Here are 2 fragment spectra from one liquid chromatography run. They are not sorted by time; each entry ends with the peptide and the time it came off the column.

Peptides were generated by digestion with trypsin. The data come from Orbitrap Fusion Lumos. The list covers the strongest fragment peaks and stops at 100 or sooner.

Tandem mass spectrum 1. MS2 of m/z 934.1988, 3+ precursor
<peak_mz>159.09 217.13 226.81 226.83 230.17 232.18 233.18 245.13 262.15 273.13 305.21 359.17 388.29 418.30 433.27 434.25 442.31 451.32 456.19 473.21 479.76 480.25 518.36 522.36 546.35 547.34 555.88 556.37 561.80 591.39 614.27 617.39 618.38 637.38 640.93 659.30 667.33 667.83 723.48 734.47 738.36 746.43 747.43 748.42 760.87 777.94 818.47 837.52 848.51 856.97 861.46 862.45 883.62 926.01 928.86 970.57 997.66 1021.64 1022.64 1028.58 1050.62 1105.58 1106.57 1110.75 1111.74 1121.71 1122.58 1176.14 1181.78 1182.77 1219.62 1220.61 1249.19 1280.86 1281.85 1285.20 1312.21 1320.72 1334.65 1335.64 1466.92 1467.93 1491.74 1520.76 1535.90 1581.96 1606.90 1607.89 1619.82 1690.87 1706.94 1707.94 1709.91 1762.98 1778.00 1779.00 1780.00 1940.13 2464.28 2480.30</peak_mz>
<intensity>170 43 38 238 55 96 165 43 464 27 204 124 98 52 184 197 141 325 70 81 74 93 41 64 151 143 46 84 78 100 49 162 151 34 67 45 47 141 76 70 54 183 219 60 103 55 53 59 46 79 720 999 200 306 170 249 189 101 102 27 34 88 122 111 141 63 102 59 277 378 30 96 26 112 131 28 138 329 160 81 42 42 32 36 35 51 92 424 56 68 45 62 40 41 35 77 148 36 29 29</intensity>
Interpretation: [TMTpro]-QLAEDPFNN[Deamidated]WVALNK[TMTpro]K[TMTpro] (prob. 90%); alternatively [TMTpro]-QLAEDPFN[Deamidated]NWVALNK[TMTpro]K[TMTpro] (prob. 10%)
Same sequence; the site is what is uncertain.
Ion assignments (top candidate): 159.09: immonium W | 305.21: cleaved tag | 359.17: internal-PFN | 433.27: b_1 | 442.31: y_2^2+ | 451.32: y_1 | 518.36: a_2 | 546.35: b_2 | 555.88: y_4^2+ | 591.39: y_5^2+ | 617.39: b_3 | 640.93: y_6^2+ | 746.43: b_4 | 848.51: y_9^2+ | 861.46: b_5 | 883.62: y_2 | 970.57: y_11^2+ | 997.66: y_3 | 1105.58: b_7 | 1110.75: y_4 | 1176.14: y_15-17^2+ | 1181.78: y_5 | 1182.77: y_5 iso1 | 1219.62: b_8 | 1280.86: y_6 | 1334.65: b_9 | 1466.92: y_7 | 1467.93: y_7 iso1 | 1520.76: b_10 | 1581.96: y_8 | 1619.82: b_11 | 1940.13: y_11
Eluted at 83.5 min

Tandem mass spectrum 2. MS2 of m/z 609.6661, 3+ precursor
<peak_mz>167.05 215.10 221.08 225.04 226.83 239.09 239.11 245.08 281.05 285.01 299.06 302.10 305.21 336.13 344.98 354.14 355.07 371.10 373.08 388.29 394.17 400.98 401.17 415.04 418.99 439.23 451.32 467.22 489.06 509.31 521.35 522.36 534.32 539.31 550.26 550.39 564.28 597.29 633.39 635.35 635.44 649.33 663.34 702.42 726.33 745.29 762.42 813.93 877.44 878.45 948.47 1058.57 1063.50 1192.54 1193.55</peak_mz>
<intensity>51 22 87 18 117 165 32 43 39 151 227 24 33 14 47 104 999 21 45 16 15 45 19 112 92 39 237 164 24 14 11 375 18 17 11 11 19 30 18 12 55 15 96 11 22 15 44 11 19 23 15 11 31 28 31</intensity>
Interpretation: THDIPVVDADEIAK[TMTpro] (prob. 99%)
Ion assignments: 239.11: b_2 | 302.10: internal-DAD | 305.21: cleaved tag | 336.13: b_3-18 | 354.14: b_3 | 401.17: internal-VDAD | 439.23: b_8^2+ | 451.32: y_1 | 467.22: b_4 | 522.36: y_2 | 564.28: b_5 | 597.29: internal-PVVDAD | 635.35: a_6 | 635.44: y_3 | 663.34: b_6 | 762.42: b_7 | 877.44: b_8 | 948.47: b_9 | 1063.50: b_10 | 1192.54: b_11 | 1193.55: b_11 iso1
Eluted at 59.0 min